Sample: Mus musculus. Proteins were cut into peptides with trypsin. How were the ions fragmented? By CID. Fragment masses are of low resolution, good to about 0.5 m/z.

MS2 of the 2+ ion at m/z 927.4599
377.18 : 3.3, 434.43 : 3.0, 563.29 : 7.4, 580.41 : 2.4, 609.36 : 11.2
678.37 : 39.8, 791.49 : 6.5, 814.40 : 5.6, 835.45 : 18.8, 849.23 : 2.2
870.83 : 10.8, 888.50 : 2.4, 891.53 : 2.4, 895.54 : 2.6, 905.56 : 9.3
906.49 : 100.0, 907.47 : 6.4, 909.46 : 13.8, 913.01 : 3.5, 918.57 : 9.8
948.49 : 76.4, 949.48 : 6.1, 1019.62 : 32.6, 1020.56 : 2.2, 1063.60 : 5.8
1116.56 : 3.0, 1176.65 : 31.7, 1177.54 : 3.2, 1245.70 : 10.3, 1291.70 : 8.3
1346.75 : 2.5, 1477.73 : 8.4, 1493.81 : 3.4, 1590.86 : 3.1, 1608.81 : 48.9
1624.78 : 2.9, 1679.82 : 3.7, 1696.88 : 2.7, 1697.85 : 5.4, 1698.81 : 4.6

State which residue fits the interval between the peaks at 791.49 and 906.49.
A difference of 115.00 is observed; it matches aspartate (D), residue mass 115.03.

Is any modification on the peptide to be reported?
Yes, this peptide has a TMT 6/10/11-plex tag on the N-terminus.

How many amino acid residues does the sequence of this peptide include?
14 residues.

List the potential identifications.
[TMT6plex]-FGEDIDLPETFDAR [secure, 99%]

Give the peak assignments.
y5 609.36 | y7 835.45 | y8 948.49 | y9 1063.60 | y10 1176.65 | y11 1291.70 | y13 1477.73 | b1 377.18 | b2 434.43 | b3 563.29 | b4 678.37 | b5 791.49 | b6 906.49 | b7 1019.62 | b8 1116.56 | b9 1245.70 | b10 1346.75 | b11 1493.81 | b12 1608.81 | b13 1679.82 | b6-H2O 888.50 | b12-H2O 1590.86 | p-H2O²⁺ 918.57 | b6 M+1 907.47 | y8 M+1 949.48 | b7 M+1 1020.56 | y10 M+1 1177.54

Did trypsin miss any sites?
Missed sites: 0.

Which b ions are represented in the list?
b1, b2, b3, b4, b5, b6, b7, b8, b9, b10, b11, b12 and b13.

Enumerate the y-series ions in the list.
y5, y7, y8, y9, y10, y11 and y13.